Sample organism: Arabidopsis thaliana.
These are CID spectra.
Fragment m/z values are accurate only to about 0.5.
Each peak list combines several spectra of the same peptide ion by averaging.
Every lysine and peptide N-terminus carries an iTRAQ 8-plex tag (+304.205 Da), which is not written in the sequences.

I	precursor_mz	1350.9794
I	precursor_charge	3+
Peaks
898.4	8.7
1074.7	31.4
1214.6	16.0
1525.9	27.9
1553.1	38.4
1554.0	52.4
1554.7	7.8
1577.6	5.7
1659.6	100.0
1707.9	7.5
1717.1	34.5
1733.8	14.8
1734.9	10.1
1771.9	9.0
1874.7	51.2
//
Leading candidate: IMFSDWEN(+0.98)GYNAMTDTYENLFEAGVIDPAK [0.45]; or IMFSDWENGYN(+0.98)AMTDTYENLFEAGVIDPAK [0.10]; or IMFSDWENGYNAMTDTYEN(+0.98)LFEAGVIDPAK [0.05]; or something unlisted [0.40]
Assignments (top candidate):
m/z 1074.7: y8+
m/z 1577.6: y25++
m/z 898.4: b5+
m/z 1733.8: b12+
m/z 1553.1: b24++
m/z 1659.6: b26++
m/z 1717.1: b27++
m/z 1707.9: b27-H2O++
m/z 1734.9: b12+ M+1